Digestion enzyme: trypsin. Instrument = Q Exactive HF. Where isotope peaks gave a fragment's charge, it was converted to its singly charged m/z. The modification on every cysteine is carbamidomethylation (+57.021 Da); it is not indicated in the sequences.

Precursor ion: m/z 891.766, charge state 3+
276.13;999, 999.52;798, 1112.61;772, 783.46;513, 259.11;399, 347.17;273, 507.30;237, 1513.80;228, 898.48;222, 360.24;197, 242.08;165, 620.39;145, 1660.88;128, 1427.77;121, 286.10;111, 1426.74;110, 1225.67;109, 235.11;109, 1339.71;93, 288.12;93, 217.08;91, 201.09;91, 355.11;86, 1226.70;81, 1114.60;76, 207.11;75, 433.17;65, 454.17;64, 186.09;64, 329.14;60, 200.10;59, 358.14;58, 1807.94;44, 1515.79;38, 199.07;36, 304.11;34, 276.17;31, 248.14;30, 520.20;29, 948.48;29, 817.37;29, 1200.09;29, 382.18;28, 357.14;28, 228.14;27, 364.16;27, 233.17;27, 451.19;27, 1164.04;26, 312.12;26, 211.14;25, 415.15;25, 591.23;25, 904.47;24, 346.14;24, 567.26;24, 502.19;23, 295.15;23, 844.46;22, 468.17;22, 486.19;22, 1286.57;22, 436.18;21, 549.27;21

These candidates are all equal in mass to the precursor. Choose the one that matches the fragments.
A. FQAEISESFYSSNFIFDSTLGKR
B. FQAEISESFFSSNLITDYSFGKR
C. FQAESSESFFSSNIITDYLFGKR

Answer: C
The b and y ions that match come to 4 for A, 5 for B and 13 for C.

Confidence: 0.99
Peak labels:
y3 360.24
y4 507.30
y5 620.39
y6 783.46
y7 898.48
y8 999.52
y9 1112.61
y13 1513.80
y14 1660.88
y15 1807.94
y15²⁺ 904.47
b2 276.13
b3 347.17
b2-NH3 259.11
a2 248.14
internal ES-H2O 199.07
internal QA 200.10
internal AE 201.09
internal SF-CO 207.11
internal ES 217.08
internal SF 235.11
internal ESS-H2O 286.10
internal AES 288.12
internal FF 295.15
internal ESS 304.11
internal QAE 329.14
internal SFF 382.18
internal FSSN 436.18